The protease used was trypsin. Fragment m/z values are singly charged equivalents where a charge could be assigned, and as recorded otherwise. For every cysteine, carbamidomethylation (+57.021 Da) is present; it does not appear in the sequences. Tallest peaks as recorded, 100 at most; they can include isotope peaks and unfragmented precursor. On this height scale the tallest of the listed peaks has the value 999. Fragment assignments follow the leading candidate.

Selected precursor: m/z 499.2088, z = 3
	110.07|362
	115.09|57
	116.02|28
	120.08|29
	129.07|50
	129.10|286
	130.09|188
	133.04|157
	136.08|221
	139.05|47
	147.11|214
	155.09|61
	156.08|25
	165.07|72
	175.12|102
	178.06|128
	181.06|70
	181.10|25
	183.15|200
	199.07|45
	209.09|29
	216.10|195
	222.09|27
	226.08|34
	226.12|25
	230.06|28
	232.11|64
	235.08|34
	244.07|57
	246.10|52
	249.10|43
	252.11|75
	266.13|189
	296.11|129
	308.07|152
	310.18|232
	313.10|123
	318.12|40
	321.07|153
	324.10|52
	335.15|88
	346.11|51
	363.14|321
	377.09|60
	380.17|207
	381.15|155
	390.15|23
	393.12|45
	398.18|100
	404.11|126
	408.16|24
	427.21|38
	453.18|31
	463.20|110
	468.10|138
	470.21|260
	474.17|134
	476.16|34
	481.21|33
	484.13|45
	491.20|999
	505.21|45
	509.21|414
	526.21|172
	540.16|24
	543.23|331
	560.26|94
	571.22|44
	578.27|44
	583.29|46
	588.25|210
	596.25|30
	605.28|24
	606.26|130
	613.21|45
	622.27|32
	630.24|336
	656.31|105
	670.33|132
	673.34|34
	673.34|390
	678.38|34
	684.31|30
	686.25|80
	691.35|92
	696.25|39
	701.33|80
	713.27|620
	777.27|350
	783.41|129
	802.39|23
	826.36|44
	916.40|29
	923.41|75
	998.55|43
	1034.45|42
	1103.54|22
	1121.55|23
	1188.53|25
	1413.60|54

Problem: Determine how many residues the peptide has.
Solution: Residue count: 11.

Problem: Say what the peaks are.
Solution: immonium H (110.07); y1-H2O (129.10); y1-NH3 (130.09); immonium C(cam) (133.04); immonium Y (136.08); y1 (147.11); a2 (216.10); b2-H2O (226.08); int(QP) (226.12); b4-H2O^2 (246.10); int(NH) (252.11); int(HQ) (266.13); int(CY-CO) (296.11); int(M(ox)C) (308.07); y2 (310.18); int(CC) (321.07); int(CY) (324.10); b3-H2O (363.14); int(NHQ) (380.17); b3 (381.15); y3-NH3 (453.18); int(M(ox)CC) (468.10); y3 (470.21); a4 (481.21); int(CCY) (484.13); b4-H2O (491.20); b4 (509.21); b5-H2O (588.25); b5 (606.26); y4-NH3 (613.21); y4 (630.24); b6-H2O (701.33); y5-CH4SO (713.27); y5 (777.27); b7-CH4SO (802.39); y6-CH4SO (826.36); y7-CH4SO (923.41); y9-CH4SO (1188.53)

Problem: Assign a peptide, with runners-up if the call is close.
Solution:
1) ENHQPIM(ox)CCYK: firm